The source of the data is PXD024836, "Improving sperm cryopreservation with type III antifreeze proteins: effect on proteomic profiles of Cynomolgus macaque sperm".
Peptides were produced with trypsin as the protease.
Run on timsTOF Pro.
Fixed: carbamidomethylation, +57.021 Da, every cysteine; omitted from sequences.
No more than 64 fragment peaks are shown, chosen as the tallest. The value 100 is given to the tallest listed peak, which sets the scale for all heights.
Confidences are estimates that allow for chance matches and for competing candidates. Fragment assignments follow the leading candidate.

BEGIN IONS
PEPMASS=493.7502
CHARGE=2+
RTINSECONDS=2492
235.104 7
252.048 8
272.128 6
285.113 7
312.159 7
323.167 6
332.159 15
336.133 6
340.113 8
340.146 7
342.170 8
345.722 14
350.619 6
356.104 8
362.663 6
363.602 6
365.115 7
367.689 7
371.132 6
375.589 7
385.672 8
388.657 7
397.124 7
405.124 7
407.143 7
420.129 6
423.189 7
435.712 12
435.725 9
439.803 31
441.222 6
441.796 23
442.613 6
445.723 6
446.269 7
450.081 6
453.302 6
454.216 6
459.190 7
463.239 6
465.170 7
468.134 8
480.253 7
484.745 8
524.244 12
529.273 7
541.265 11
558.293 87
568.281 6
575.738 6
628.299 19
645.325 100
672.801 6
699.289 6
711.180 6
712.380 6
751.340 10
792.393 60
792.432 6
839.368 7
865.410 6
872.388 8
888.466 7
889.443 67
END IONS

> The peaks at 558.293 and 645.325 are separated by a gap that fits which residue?
The gap amounts to 87.032; the matching residue is serine (S) at residue mass 87.032.

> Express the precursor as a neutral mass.
985.486 Da = 2 × (m/z − 1.00728).

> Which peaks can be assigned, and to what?
235.10 internal-FS; 323.17 y6++; 332.16 internal-PFS; 484.75 prec-H2O++; 541.27 y5-NH3; 558.29 y5; 628.30 y6-NH3; 645.33 y6; 792.39 y7; 889.44 y8

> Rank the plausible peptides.
PPFSPATNR 0.99

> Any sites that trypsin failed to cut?
The peptide contains none.

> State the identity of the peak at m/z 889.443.
The peak at m/z 889.443 is y8: the last 8 residues (PFSPATNR), charge 1+.

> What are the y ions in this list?
y5, y6, y7 and y8.

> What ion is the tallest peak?
m/z 645.325 represents y6, namely the last 6 residues (SPATNR), charge 1+.